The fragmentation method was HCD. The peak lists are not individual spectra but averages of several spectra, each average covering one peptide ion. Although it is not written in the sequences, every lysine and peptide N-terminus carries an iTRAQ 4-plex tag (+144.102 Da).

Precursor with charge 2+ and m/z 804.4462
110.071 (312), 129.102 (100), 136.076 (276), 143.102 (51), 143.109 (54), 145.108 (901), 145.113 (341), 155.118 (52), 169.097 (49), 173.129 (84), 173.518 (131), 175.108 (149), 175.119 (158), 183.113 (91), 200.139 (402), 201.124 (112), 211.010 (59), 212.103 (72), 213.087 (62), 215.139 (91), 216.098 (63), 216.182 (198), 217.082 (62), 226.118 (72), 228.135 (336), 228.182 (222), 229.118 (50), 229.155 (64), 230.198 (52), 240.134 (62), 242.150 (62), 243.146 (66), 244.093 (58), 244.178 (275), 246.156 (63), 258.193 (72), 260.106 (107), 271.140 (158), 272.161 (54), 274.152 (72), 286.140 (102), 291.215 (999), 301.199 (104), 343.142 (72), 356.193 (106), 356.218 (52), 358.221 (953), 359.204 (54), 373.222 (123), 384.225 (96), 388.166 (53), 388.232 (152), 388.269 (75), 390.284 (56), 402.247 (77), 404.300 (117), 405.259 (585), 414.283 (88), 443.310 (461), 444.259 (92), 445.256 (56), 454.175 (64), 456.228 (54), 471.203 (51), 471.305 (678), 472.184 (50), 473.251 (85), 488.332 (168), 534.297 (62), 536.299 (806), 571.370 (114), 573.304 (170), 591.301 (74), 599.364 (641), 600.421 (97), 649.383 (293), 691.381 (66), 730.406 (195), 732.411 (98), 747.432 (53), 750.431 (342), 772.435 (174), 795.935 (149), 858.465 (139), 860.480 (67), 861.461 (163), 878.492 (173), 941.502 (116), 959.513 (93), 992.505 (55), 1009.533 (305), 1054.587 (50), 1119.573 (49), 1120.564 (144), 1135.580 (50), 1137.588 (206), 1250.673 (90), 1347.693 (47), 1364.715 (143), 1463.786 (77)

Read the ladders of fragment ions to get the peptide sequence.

The precursor is at m/z 804.4462, its charge is 2+, and its neutral mass is 1606.878 Da.

y series, C-terminal residue first, counted from water plus a proton (19.018):
y1 291.215: +272.197 = K(+144.10)
y2 405.259: +114.044 = N
y3 536.299: +131.040 = M
y4 649.383: +113.084 = L/I
y5 750.431: +101.048 = T
y6 878.492: +128.061 = Q
y7 1009.533: +131.041 = M
y8 1137.588: +128.055 = Q
y9 1250.673: +113.085 = L/I
y10 1364.715: +114.042 = N
Delta (MH+ - last y): 243.17 = V with the terminal +144.10

b series, read from the N-terminus, beginning at a proton (1.007):
b1 244.178: +243.171 = V with the terminal +144.10
b2 358.221: +114.043 = N
b3 471.305: +113.084 = L/I
b4 599.364: +128.059 = Q
b5 730.406: +131.042 = M
b6 858.465: +128.059 = Q
b7 959.513: +101.048 = T

The matched peptide reads VNIQMQTIMNK and has a calculated mass of 1606.878 Da. Caveat: nothing in these steps tells L from I.

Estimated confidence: very strong
Marked peaks: 145.108 whole tag | 200.139 int NI-28 | 215.139 int TI | 216.182 a1 | 228.135 int NI | 242.150 int IQ | 244.178 b1 | 260.106 int QM | 291.215 y1 | 356.193 int NIQ | 358.221 b2 | 388.166 int QMQ | 388.232 y2-17 | 405.259 y2 | 443.310 a3 | 471.305 b3 | 536.299 y3 | 571.370 a4 | 599.364 b4 | 649.383 y4 | 730.406 b5 | 750.431 y5 | 795.935 precursor-17^2+ | 858.465 b6 | 860.480 y6-18 | 861.461 y6-17 | 878.492 y6 | 941.502 b7-18 | 959.513 b7 | 992.505 y7-17 | 1009.533 y7 | 1054.587 b8-18 | 1119.573 y8-18 | 1120.564 y8-17 | 1137.588 y8 | 1250.673 y9 | 1347.693 y10-17 | 1364.715 y10